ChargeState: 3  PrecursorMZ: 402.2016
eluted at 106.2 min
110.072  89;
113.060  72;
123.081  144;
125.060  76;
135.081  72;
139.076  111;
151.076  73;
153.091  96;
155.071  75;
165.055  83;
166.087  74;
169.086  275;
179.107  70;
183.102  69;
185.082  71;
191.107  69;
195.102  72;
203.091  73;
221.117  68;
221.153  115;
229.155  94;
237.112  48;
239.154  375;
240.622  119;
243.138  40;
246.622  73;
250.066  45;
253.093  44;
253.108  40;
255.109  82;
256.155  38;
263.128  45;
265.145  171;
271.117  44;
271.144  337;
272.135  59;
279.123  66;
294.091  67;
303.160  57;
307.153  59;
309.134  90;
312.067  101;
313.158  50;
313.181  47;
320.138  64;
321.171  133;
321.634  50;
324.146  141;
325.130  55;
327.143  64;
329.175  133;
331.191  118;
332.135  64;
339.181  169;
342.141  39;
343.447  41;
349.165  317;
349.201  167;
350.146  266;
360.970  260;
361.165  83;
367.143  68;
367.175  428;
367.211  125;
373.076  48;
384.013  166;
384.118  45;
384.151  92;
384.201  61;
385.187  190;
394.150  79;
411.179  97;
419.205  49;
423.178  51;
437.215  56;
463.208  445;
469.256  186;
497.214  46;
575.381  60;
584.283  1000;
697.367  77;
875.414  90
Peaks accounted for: 166.09 -> y1 +F; 313.16 -> y2 +F; 469.26 -> y3 +R; 584.28 -> y4 +D; 697.37 -> y5 +L; 324.15 -> b2 +WH; 411.18 -> b3 +S; 875.41 -> b7-NH3; 110.07 -> imm. H
Candidate sequences:
1. WHSPLDRFF: 99%
Chemical formula: C59H77N15O13
Theoretical neutral mass: 1203.5825 Da
Precursor mass error: +0.4 ppm
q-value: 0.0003
Protein: DAP3-binding cell death enhancer 1 (DELE1, Q14154)
Position in protein: 120-128
Protein's organism: Homo sapiens

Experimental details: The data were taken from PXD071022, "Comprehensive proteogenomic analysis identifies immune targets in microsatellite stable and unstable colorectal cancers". The biological source of the sample is Homo sapiens. The workflow contained no protease digestion step. Mass spectrometer used: Orbitrap Ascend.